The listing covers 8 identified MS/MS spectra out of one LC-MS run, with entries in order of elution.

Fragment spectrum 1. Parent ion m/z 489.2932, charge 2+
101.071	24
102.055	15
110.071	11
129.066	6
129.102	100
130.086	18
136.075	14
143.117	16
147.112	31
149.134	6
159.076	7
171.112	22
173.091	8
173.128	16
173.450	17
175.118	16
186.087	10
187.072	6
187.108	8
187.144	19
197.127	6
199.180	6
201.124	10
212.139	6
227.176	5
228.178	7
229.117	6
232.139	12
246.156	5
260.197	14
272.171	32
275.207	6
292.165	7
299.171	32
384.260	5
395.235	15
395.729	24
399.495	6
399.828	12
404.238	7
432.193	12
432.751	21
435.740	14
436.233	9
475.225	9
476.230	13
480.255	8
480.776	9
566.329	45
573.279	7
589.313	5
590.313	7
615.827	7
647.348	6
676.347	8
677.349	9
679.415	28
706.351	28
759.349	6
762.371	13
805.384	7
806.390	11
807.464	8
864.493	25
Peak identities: y1 (147.11), y2 (275.21), y5 (566.33), y6 (679.42), y7 (807.46), y7^2 (404.24), y8 (864.49), y8^2 (432.75), b2 (171.11), b3 (299.17), y1-H2O (129.10), y1-NH3 (130.09), y7-NH3^2 (395.73), b4-NH3 (395.24), a2 (143.12), p-NH3^2 (480.78), imm(Q) (101.07), imm(Y) (136.08)
Peptide: LGQLGAYKK - 99%
Formula: C45H76N12O12 | Precursor mass error: +1.3 ppm

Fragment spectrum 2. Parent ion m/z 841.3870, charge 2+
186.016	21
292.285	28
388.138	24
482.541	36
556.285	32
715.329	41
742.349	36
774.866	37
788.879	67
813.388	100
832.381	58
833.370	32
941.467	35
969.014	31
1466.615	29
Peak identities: b6 (742.35), b7 (813.39), b8 (941.47), b12^2 (715.33), b13^2 (788.88), p-H2O^2 (832.38), EEE internal (388.14)
Peptide: RQEEQAAKTEEEFS - 90%
Formula: C69H108N20O29 | Precursor mass error: +0.2 ppm

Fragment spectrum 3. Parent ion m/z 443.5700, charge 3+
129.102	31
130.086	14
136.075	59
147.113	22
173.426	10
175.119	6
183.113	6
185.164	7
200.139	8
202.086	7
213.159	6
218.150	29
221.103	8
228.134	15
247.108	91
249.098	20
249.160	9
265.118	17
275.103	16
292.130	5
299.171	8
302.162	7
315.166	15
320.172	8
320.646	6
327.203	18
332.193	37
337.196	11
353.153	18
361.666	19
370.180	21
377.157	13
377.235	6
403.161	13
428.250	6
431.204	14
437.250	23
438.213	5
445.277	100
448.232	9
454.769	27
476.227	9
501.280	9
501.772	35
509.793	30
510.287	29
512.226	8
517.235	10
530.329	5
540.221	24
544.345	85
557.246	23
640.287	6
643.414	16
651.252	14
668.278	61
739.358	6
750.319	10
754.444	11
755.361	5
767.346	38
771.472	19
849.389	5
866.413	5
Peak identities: y1 (147.11), y2 (218.15), y3 (332.19), y4 (445.28), y5 (544.35), y6 (643.41), y7 (771.47), y8^2 (454.77), y1-H2O (129.10), y1-NH3 (130.09), y2-H2O (200.14), y3-NH3 (315.17), y4-NH3 (428.25), y7-NH3 (754.44), y9-NH3^2 (510.29), b2-H2O (275.10), b3-H2O (403.16), b4-H2O (540.22), b5-H2O (668.28), b6-H2O (767.35), b7-H2O (866.41), a2 (265.12), VL-CO internal (185.16), VL internal (213.16), QV internal (228.13), YQ internal (292.13), LNA internal (299.17), QVV internal (327.20), YQHQ internal (557.25), imm(Y) (136.08)
Peptide: EYQHQVVLNAK - 99%
Formula: C59H93N17O18 | Precursor mass error: -0.2 ppm

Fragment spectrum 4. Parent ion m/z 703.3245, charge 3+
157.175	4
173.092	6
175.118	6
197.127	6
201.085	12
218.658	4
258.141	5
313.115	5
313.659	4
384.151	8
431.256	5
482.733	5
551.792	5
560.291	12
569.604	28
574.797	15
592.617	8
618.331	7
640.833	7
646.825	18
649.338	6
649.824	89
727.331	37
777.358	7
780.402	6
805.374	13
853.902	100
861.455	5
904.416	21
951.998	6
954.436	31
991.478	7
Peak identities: y1 (175.12), y12^2 (574.80), y14^2 (646.83), y15^2 (727.33), y17^2 (805.37), y18^2 (853.90), y21^2 (954.44), b2 (201.09), b5-H2O (384.15), a2 (173.09)
Peptide: AEGGSPGVC[+58.0055]GSPGRPGNPGSPGR - 90%

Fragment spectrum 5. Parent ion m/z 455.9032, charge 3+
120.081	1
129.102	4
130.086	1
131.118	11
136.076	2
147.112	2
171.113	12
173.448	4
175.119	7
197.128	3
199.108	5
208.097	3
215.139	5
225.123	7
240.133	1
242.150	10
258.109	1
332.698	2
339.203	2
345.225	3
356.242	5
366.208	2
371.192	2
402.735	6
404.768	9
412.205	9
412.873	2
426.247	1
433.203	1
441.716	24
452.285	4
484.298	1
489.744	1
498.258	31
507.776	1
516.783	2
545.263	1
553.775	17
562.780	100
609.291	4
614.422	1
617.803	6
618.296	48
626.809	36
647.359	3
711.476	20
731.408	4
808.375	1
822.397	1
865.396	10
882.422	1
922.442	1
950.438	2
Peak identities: y1 (175.12), y3 (345.23), y5^2 (332.70), y7 (882.42), y7^2 (441.72), y8^2 (498.26), y9^2 (562.78), y10^2 (626.81), b2 (242.15), b3 (371.19), y4-NH3 (484.30), y5-NH3 (647.36), y6-NH3 (808.38), y7-NH3 (865.40), y7-NH3^2 (433.20), y8-NH3^2 (489.74), y9-H2O^2 (553.78), y10-H2O^2 (617.80), y10-NH3^2 (618.30), b2-NH3 (225.12), IG internal (171.11), QE internal (258.11), imm(Y) (136.08)
Peptide: LQEIGC[+58.0055]YRGIR - 90%

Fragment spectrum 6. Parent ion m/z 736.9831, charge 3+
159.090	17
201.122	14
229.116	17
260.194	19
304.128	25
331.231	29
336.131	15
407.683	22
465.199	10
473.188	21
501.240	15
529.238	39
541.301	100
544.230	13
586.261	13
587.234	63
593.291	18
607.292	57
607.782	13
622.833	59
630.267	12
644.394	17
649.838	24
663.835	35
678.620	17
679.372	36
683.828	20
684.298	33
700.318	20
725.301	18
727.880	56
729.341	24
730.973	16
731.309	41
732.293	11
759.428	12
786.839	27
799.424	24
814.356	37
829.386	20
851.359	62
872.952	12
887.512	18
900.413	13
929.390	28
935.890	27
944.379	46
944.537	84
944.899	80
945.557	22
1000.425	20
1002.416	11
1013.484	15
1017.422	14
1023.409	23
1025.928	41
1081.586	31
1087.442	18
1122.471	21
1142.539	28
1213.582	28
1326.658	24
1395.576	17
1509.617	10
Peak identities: y2 (336.13), y3 (473.19), y4 (587.23), y5 (700.32), y6 (814.36), y6^2 (407.68), y7 (929.39), y7^2 (465.20), y8 (1000.43), y9 (1087.44), y9^2 (544.23), y12^2 (729.34), y13^2 (786.84), y14^2 (851.36), y16^2 (1025.93), b8 (1023.41), b9 (1122.47), b12 (1395.58), b13 (1509.62), y15-NH3^2 (935.89), y16-NH3^2 (1017.42), b3-H2O (304.13), p-H2O^3 (730.97), p-NH3^3 (731.31), imm(W) (159.09)
Peptide: GTYWEDRDVSADNLNHC[+58.0055]R - 90%
Likely co-fragmented peptide: DLYHGKDALEALK (2+), giving b2 (229.12), y2 (260.19), y3 (331.23), b4 (529.24), b5 (586.26), y6 (644.39), y8 (887.51), b8 (900.41), y9 (944.54), b10 (1142.54), b11 (1213.58), b12 (1326.66)

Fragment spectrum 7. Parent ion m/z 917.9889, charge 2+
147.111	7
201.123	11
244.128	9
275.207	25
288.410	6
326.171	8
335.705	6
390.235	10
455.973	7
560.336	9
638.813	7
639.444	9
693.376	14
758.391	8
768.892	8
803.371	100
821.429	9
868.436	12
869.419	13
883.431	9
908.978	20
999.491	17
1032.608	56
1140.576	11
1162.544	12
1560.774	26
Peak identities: y1 (147.11), y2 (275.21), y3 (390.24), y5 (560.34), y9 (1032.61), b7 (803.37), b9 (999.49), b10 (1162.54), b14 (1560.77), p-H2O^2 (908.98), SL internal (201.12), DK internal (244.13), LDP internal (326.17)
Peptide: C[+58.0055]RSLGLDPVYLGIDKK - 90%

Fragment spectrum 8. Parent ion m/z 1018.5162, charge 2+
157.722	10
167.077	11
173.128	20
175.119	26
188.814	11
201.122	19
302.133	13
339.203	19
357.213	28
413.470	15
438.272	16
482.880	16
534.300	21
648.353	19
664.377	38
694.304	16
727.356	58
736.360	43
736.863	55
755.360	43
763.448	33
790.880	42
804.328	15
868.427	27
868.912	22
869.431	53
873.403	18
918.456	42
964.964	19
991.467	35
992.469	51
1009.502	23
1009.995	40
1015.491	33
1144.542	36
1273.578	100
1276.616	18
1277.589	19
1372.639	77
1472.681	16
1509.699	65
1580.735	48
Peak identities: y1 (175.12), y4 (534.30), y5 (648.35), y7 (868.43), y8 (1015.49), y9 (1144.54), y10 (1273.58), y11 (1372.64), y12 (1509.70), y12^2 (755.36), y13 (1580.74), y13^2 (790.88), y15^2 (868.91), y16^2 (918.46), b2 (201.12), b4 (357.21), b7 (664.38), b8 (763.45), b4-H2O (339.20), b5-H2O (438.27), b16-NH3^2 (873.40), a2 (173.13), p-H2O^2 (1009.50), p-NH3^2 (1010.00)
Peptide: SIVGVAHVEEFGYNPYVR - 99%
Formula: C94H138N24O27 | Precursor mass error: +0.7 ppm

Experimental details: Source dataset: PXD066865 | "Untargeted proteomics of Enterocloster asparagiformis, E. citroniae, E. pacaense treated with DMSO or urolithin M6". Study of urolithin metabolism by gut Enterocloster species. Cultures of E. asparagiformis, E. citroniae and E. pacaense were treated with urolithin M6 or DMSO vehicle, and untargeted proteomics was used to find proteins induced by the urolithin, leading to a 10-hydroxy urolithin dehydroxylase operon (uxd). Sample details: material: cell lysate; treatment: vehicle (DMSO); time: 4 h. The peptides come from proteins digested with trypsin. Measurements were performed with Orbitrap Fusion as the instrument.